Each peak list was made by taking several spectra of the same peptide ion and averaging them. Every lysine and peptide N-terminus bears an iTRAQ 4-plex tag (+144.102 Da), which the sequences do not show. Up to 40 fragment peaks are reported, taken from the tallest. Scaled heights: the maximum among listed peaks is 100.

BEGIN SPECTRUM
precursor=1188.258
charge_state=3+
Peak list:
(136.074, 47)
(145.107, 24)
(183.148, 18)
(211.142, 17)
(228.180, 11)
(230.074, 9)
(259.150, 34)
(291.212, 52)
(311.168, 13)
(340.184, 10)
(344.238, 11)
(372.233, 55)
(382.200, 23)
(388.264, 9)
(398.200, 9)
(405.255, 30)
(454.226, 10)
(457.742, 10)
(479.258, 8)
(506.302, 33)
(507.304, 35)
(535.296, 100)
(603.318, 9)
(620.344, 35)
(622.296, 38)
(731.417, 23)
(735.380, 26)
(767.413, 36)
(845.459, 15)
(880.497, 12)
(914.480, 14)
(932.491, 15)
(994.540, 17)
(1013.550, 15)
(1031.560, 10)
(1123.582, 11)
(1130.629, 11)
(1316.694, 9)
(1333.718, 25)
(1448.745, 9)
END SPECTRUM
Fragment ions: 291.212 (y1) | 405.255 (y2) | 506.302 (y3) | 620.344 (y4) | 767.413 (y5) | 880.497 (y6) | 994.540 (y7) | 1123.582 (y8) | 1333.718 (y10) | 1448.745 (y11) | 259.150 (b1) | 372.233 (b2) | 535.296 (b3) | 731.417 (b5) | 845.459 (b6) | 932.491 (b7) | 1031.560 (b8) | 1130.629 (b9) | 603.318 (y4-NH3) | 1316.694 (y10-NH3) | 914.480 (b7-H2O) | 1013.550 (b8-H2O) | 344.238 (a2) | 507.304 (a3) | 183.148 (int. PL-CO) | 211.142 (int. PL) | 230.074 (int. ND) | 311.168 (int. PVN) | 340.184 (int. PLE) | 398.200 (int. PVNS) | 454.226 (int. PLEN) | 136.074 (immonium Y) | 145.107 (cleaved tag)
Top candidate: NIYPVNSVVNDEGSYGYVDPLENLFNTNK - 99%
Monoisotopic mass: 3561.7507 Da | Intensity explained: 86%

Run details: The sample analysed here came from Plasmodium falciparum. Fragmentation used: HCD.